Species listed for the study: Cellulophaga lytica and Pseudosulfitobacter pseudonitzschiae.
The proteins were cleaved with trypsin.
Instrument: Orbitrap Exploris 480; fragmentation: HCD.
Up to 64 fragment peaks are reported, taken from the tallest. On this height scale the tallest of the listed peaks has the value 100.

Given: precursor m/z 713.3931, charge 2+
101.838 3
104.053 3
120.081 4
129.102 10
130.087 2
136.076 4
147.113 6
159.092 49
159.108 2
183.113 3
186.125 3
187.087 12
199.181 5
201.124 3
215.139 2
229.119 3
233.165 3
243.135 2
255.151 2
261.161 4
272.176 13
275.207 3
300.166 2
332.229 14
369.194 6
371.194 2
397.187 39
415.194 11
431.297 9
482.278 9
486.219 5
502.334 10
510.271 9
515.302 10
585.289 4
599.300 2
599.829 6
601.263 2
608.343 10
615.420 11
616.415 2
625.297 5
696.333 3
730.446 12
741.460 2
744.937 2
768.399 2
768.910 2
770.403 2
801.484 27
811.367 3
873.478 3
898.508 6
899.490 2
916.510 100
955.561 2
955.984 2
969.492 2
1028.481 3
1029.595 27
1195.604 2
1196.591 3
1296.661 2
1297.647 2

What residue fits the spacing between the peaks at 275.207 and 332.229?
The residue matching the gap of 57.022 is glycine (G), residue mass 57.021.

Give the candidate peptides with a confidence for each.
[Gln->pyro-Glu]-QVWIDADLAVGKK [almost certain]

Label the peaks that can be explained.
y1+ 147.113 | y2+ 275.207 | y3+ 332.229 | y4+ 431.297 | y5+ 502.334 | y6+ 615.420 | y7+ 730.446 | y8+ 801.484 | y9+ 916.510 | y10+ 1029.595 | y10++ 515.302 | y11++ 608.343 | b3+ 397.187 | b4+ 510.271 | b5+ 625.297 | b6+ 696.333 | b7+ 811.367 | y1-H2O+ 129.102 | y1-NH3+ 130.087 | y9-H2O+ 898.508 | y9-NH3+ 899.490 | y11-NH3++ 599.829 | a2+ 183.113 | a3+ 369.194 | a4+ 482.278 | int GK 186.125 | int ID-CO 201.124 | int ID 229.119 | int ADLA 371.194 | int WID 415.194 | Imm-W 159.092

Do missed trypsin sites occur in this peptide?
missed=1; after K12.

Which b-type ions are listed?
b3, b4, b5, b6 and b7.